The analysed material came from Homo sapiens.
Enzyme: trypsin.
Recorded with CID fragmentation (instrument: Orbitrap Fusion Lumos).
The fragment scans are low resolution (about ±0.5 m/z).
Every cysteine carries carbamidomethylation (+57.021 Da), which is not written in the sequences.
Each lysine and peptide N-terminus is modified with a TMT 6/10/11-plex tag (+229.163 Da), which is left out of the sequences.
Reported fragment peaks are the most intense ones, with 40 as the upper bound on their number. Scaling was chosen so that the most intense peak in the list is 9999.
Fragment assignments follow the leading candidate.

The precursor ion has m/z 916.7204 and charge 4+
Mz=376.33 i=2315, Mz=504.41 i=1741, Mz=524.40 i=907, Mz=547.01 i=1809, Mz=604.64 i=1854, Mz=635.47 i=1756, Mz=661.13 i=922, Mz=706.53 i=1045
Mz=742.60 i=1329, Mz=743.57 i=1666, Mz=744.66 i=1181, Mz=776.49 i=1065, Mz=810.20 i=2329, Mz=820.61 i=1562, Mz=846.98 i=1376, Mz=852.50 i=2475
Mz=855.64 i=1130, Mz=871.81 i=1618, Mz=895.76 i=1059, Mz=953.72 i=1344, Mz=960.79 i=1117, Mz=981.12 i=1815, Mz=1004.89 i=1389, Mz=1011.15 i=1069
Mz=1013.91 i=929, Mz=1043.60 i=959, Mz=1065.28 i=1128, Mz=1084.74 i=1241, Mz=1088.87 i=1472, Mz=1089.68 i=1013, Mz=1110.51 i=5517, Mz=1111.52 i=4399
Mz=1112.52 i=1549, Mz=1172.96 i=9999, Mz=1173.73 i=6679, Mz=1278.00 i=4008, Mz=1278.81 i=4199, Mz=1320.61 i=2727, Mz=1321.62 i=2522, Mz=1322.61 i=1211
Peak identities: 376.33 (y1); 504.41 (y2); 635.47 (y3); 706.53 (y4); 895.76 (y13^2); 1088.87 (y17^2); 1172.96 (y19^2); 1278.00 (y21^2); 524.40 (b2); 1110.51 (b8); 1320.61 (b10); 1111.52 (b8 13C); 1321.62 (b10 13C)
What it could be:
* MYPTDDSAPLPAGTLDQPLFEVIQEAMQK 0.90
PTMs: only the fixed ones
Elemental formula: C158[13C]8H261N35[15N]2O51S2
Calculated mass: 3662.8618 Da
Intensity explained: 46%
Bonds covered: 9 of 28
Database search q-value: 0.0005
Protein's organism: Homo sapiens
Precursor neutral mass: 3662.852 Da